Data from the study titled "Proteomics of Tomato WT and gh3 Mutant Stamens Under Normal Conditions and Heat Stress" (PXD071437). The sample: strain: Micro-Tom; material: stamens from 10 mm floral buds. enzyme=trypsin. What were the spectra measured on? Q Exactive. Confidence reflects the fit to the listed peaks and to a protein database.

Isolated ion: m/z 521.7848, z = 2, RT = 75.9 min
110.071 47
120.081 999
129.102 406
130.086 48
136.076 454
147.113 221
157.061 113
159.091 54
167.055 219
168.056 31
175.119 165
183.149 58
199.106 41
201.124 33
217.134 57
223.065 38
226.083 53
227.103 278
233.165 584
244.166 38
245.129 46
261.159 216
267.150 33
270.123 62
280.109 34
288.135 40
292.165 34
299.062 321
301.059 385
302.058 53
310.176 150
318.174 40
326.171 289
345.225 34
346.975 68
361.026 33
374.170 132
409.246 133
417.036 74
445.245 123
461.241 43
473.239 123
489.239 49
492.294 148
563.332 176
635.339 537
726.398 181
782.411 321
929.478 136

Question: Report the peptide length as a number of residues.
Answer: Peptide length = 8 residues.

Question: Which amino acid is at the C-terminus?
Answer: Residue: lysine (K).

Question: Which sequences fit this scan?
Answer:
#1 IFFPEVYK [0.99]

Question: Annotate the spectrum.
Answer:
mz,ion
120.081,immonium F
129.102,y1-H2O
130.086,y1-NH3
136.076,immonium Y
147.113,y1
199.106,PE-CO internal
217.134,FP-CO internal
227.103,PE internal
233.165,a2
245.129,FP internal
261.159,b2
292.165,y2-H2O
310.176,y2
318.174,y5++
326.171,PEV internal
374.170,FPE internal
409.246,y3
473.239,FPEV internal
635.339,y5
782.411,y6
929.478,y7

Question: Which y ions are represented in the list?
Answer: y1, y2, y3, y5, y6 and y7.